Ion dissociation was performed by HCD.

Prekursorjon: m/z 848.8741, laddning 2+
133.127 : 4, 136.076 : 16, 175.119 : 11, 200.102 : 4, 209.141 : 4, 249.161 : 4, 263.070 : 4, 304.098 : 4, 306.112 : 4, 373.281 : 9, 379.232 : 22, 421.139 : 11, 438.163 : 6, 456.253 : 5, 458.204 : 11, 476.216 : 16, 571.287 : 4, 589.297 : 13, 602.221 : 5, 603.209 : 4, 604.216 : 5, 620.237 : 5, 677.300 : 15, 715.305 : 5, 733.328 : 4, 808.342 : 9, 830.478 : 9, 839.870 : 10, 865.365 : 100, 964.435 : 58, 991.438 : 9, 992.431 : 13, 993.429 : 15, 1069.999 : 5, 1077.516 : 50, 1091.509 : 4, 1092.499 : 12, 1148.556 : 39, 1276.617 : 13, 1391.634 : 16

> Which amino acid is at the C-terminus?
That is arginine (R).

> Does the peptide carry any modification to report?
Yes, it has oxidation on M3 and carbamidomethylation on C11.

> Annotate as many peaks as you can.
175.119 [y1], 200.102 [int. QA], 263.070 [int. M[+15.9949]D], 306.112 [b3], 421.139 [b4], 602.221 [b6-H2O], 603.209 [b6-NH3], 620.237 [b6], 677.300 [y5], 715.305 [b7-H2O], 808.342 [y6], 839.870 [precursor-H2O++], 865.365 [y7], 964.435 [y8], 1077.516 [y9], 1148.556 [y10], 1276.617 [y11], 1391.634 [y12]

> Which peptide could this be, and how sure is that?
TGM[+15.9949]DQALVGMC[+57.0215]VNER 99%

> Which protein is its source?
Peptidyl-prolyl cis-trans isomerase FKBP9 (FKBP9, O95302), residues 92 to 106.